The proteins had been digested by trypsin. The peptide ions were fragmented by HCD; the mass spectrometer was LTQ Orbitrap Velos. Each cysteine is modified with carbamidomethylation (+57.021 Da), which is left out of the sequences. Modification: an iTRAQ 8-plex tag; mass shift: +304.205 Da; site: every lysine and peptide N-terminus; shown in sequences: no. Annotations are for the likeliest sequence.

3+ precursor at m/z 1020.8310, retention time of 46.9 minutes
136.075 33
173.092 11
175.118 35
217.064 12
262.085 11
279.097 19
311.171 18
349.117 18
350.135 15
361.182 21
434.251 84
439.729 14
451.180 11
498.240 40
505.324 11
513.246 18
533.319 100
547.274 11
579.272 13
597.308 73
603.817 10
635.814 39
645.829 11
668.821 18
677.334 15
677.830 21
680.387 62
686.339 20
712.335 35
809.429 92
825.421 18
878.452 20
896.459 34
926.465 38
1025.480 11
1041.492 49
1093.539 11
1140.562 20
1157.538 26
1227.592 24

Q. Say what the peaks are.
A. 175.118 [y1], 361.182 [y3], 498.240 [y4], 597.308 [y5], 712.335 [y6], 825.421 [y7], 926.465 [y8], 1041.492 [y9], 1140.562 [y10], 1227.592 [y11], 434.251 [b1], 533.319 [b2], 680.387 [b3], 809.429 [b4], 896.459 [b5], 1157.538 [b7], 878.452 [b5-H2O], 1025.480 [b6-H2O], 1093.539 [b7-CH4SO], 505.324 [a2], 173.092 [int(TA)], 262.085 [int(M[+15.9949]N)], 279.097 [int(YD)], 349.117 [int(SM[+15.9949]N)], 350.135 [int(AYD)], 451.180 [int(TAYD)], 136.075 [imm(Y)]

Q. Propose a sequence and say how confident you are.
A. EVFESM[+15.9949]NLTAYDLSVDTLDVHADR (confidence 99%)

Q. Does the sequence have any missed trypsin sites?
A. Zero.

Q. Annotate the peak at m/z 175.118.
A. The signal at m/z 175.118 corresponds to y1, namely the last residue (R), charge 1+.

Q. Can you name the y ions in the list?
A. y1, y3, y4, y5, y6, y7, y8, y9, y10 and y11.